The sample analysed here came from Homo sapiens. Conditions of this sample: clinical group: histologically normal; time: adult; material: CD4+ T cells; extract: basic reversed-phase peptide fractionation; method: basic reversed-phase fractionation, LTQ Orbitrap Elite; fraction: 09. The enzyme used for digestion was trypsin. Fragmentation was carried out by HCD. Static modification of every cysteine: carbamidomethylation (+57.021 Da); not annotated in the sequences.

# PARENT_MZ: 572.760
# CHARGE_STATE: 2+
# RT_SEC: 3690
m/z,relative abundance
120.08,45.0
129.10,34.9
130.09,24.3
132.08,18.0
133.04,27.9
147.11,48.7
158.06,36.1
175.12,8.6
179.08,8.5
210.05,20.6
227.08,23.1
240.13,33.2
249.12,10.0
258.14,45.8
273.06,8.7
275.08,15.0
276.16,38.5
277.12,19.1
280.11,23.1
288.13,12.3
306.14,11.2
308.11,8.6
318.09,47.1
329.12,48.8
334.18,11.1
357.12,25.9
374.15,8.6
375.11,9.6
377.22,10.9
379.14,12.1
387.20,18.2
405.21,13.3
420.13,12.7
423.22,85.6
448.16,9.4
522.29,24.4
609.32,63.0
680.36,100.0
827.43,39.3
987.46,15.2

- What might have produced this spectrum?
  (+43.01)-NCFASVFEK
Confidence in the match: 99%

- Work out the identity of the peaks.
  680.36,y6
423.22,y3
609.32,y5
147.11,y1
318.09,b2
258.14,y2-H2O
120.08,imm F
827.43,y7
276.16,y2
158.06,b1
129.10,y1-H2O
133.04,imm C(cam)
522.29,y4
130.09,y1-NH3
280.11,CF-CO internal
277.12,FE internal
987.46,y8
405.21,y3-H2O
288.13,FAS-H2O internal
379.14,CFA internal
306.14,FAS internal
334.18,SVF internal
249.12,FE-CO internal
308.11,CF internal

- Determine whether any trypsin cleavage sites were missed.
  Zero.